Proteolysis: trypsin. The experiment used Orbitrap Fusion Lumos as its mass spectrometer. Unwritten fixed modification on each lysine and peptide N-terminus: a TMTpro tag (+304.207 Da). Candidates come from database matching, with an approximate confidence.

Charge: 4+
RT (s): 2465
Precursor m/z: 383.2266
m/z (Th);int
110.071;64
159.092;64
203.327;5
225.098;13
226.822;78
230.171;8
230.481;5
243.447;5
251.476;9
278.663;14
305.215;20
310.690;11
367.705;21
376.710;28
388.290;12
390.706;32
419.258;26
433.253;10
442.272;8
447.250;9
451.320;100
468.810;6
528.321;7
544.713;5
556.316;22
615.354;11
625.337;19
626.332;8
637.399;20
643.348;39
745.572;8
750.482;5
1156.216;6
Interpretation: NHSHLWK
How sure: 0.99
PTMs: only the fixed ones
Calculated mass: 1528.8760 Da
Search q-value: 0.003
Measured neutral mass: 1528.877 Da
Annotated peaks:
  451.320 y(1)
  110.071 immonium H
  159.092 immonium W
  643.348 b(3)
  390.706 b(4) 2+
  419.258 b(1)
  556.316 b(2)
  305.215 tag ion
  637.399 y(2)
  625.337 b(3)-H2O
  278.663 b(2) 2+
  225.098 internal HS
  310.690 y(2)-NH3 2+
  615.354 a(3)
  447.250 b(5) 2+
  528.321 a(2)
  750.482 y(3)